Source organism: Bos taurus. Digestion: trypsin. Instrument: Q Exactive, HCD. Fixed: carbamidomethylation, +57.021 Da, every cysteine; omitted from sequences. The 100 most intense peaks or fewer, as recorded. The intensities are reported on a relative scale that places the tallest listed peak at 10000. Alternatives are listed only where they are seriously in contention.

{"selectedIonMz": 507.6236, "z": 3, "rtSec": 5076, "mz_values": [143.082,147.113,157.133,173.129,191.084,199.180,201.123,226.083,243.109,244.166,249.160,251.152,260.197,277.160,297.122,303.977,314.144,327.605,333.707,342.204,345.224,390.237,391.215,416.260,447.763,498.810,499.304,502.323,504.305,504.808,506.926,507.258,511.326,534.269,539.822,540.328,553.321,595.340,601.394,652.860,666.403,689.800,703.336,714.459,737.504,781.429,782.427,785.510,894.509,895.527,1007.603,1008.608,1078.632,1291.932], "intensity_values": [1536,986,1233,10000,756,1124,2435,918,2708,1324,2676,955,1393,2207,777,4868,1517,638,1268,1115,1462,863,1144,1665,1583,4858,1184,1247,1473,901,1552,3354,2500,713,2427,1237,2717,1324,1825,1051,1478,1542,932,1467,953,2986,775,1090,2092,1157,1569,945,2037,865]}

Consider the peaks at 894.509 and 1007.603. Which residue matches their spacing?
The distance between the peaks is 113.094, which fits the residue mass of leucine or isoleucine (L/I), 113.084.

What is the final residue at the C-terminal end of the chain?
Arginine, written R.

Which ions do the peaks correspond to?
345.224,y3
416.260,y4
553.321,y5
277.160,y5^2
666.403,y6
333.707,y6^2
781.429,y7
391.215,y7^2
894.509,y8
447.763,y8^2
1007.603,y9
504.305,y9^2
1078.632,y10
539.822,y10^2
201.123,b2
595.340,y11-17^2
173.129,a2
243.109,int NQ
251.152,int LH
314.144,int NQA
342.204,int LLD
504.808,y9^2 M+1
540.328,y10^2 M+1
782.427,y7 M+1
1008.608,y9 M+1

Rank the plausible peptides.
SLNQALLDLHALGR [high]